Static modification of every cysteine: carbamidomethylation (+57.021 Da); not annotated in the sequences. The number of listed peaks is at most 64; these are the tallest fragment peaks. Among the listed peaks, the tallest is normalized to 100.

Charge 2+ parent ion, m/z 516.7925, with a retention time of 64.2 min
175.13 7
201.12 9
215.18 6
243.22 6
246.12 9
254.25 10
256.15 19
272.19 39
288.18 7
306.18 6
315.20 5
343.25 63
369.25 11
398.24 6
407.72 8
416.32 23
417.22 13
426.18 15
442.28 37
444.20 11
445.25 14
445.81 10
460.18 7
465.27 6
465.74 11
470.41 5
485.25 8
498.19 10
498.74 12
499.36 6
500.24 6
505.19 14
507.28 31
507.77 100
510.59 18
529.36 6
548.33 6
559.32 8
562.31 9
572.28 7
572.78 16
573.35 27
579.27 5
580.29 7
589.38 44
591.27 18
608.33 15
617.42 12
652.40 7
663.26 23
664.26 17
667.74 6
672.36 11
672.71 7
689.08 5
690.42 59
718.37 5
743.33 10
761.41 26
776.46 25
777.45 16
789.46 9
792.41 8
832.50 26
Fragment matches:
mz,ion
175.13,y1
201.12,b2
254.25,b3-H2O or y2-H2O
272.19,y2 or b3
315.20,a4
343.25,y3 or b4
416.32,a5
426.18,b5-H2O
442.28,y4
444.20,b5
507.77,parent-H2O++
572.28,y5-NH3
573.35,b6-H2O
589.38,y5
591.27,b6
672.36,b7-H2O
690.42,y6
761.41,y7 or b8
832.50,y8
Peptide candidates: {"LSAATFVAPR": 0.99}
Mods: none
Molecular formula: C47H77N13O13
Calculated monoisotopic mass: 1031.5764 Da
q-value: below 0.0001

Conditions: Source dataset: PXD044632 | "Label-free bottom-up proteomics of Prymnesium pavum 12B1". Species of origin: Prymnesium parvum. Conditions of this sample: strain: 12B1; material: lyophilized cell pellet; extract: tryptic peptides (urea/SDS lysate). The proteins were cleaved with trypsin. Tandem mass spectra were obtained on Orbitrap Fusion by means of CID fragmentation. Expect fragment mass errors of up to 0.5 m/z.